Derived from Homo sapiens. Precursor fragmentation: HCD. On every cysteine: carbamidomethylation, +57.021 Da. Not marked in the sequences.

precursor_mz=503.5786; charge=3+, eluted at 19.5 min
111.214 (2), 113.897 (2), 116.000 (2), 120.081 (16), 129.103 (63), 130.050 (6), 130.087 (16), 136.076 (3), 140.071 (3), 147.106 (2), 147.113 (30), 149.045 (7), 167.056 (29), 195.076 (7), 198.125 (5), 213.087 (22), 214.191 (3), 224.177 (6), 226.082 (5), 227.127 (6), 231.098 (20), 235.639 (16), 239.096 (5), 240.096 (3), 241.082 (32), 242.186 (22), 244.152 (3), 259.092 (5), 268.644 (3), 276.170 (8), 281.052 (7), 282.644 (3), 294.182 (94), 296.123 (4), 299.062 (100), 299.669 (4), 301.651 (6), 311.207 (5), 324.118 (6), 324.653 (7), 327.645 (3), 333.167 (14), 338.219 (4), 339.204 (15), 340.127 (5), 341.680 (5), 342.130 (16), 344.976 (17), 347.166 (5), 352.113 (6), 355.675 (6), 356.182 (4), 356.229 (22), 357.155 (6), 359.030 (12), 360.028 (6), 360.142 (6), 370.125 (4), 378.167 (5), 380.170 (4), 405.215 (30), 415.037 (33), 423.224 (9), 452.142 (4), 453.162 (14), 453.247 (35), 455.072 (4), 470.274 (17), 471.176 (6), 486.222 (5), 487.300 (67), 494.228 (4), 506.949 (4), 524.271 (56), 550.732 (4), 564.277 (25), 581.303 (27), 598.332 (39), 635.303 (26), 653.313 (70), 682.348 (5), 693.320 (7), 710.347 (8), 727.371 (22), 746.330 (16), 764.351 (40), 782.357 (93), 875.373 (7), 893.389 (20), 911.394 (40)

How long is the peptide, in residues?
The peptide is 12 residues long.

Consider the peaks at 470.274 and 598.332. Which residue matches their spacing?
Here the gap is 128.058, a match for glutamine (Q) with its residue mass of 128.059.

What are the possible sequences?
{"KLNNQEEETEFK": 0.99}

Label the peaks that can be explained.
120.081 → immonium F
129.103 → y1-H2O
130.087 → y1-NH3
147.113 → y1
213.087 → internal-ET-H2O
214.191 → a2
224.177 → b2-H2O
227.127 → b4-NH3(2+)
231.098 → internal-ET
235.639 → b4(2+)
241.082 → internal-EE-H2O
242.186 → b2
259.092 → internal-EE
276.170 → y2-H2O
294.182 → y2
299.669 → b5(2+)
338.219 → b3-H2O
339.204 → b3-NH3
342.130 → internal-EET-H2O
355.675 → b6-NH3(2+)
356.229 → b3
360.142 → internal-EET
378.167 → internal-TEF
405.215 → y3-H2O
423.224 → y3
453.247 → b4-NH3
470.274 → b4
524.271 → y4
581.303 → b5-NH3
598.332 → b5
635.303 → y5-H2O
653.313 → y5
710.347 → b6-NH3
727.371 → b6
764.351 → y6-H2O
782.357 → y6
893.389 → y7-H2O
911.394 → y7